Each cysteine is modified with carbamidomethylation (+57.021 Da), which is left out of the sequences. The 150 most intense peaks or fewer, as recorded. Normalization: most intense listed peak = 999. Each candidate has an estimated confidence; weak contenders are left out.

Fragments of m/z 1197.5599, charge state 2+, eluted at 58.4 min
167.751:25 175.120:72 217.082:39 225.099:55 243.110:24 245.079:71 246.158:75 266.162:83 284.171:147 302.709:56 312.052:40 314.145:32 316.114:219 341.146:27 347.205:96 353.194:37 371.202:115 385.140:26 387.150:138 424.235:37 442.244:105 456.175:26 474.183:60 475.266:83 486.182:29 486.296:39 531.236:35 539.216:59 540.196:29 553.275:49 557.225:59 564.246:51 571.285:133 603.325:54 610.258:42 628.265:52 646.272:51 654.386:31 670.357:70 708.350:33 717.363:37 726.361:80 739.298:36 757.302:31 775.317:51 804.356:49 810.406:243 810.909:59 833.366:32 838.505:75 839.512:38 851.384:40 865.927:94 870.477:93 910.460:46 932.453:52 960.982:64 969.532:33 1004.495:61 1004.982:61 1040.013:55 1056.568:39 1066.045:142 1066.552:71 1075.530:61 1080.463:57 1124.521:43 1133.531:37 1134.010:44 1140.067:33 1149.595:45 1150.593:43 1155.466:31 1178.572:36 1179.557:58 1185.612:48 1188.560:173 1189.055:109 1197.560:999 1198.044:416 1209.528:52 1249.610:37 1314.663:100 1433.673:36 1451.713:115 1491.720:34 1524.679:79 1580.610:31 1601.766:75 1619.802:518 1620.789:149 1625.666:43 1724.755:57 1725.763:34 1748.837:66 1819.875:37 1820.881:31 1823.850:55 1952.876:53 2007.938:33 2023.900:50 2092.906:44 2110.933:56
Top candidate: DEAASTAEPAHEESVTVVEASHK
Confidence: confident
Chemical formula: C99H156N28O41
Precursor error: +2.9 ppm
Backbone bonds with an ion: 21 of 22
Assignments:
a(2)	217.08
internal SH	225.10
b(2)	245.08
y(2)-H2O	266.16
y(2)	284.17
b(3)	316.11
y(3)-H2O	353.19
y(3)	371.20
b(4)	387.15
y(4)-H2O	424.24
y(4)	442.24
b(5)-H2O	456.18
b(5)	474.18
y(5)-H2O	553.28
b(6)-H2O	557.23
internal PAHEE	564.25
y(5)	571.29
b(7)-H2O	628.27
b(7)	646.27
y(6)	670.36
y(13)-H2O^2	717.36
y(13)^2	726.36
b(8)-H2O	757.30
b(8)	775.32
b(16)-H2O^2	804.36
y(15)^2	810.41
y(15)^2 isotope	810.91
y(16)-H2O^2	865.93
y(8)	870.48
y(17)^2	910.46
y(18)^2	960.98
y(9)	969.53
y(19)^2	1004.50
y(20)^2	1040.01
y(10)	1056.57
y(21)^2	1075.53
b(11)	1080.46
b(22)^2	1124.52
y(22)^2	1140.07
y(11)	1185.61
parent-H2O^2	1188.56
parent-H2O^2 isotope	1189.06
parent^2	1197.56
b(12)	1209.53
y(12)	1314.66
y(13)	1451.71
y(15)-H2O	1601.77
y(15)	1619.80
b(16)	1625.67
b(17)	1724.76
b(17) isotope	1725.76
y(16)	1748.84
y(17)	1819.88
y(17) isotope	1820.88
b(18)	1823.85
b(19)	1952.88
y(19)	2007.94
b(20)	2023.90
b(21)-H2O	2092.91
b(21)	2110.93

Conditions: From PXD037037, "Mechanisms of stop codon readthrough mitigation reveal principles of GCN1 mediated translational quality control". The study's record names Caenorhabditis elegans and Homo sapiens. Worm lysates were used for GFP-Trap or UV-crosslinked biotinylated-probe mRNA pull-down. Bound proteins were digested on-bead with the iST kit (trypsin) and measured label-free on a Q Exactive HF. Peptides were generated by digestion with trypsin. The instrument in this experiment was Q Exactive HF; ions were fragmented by HCD.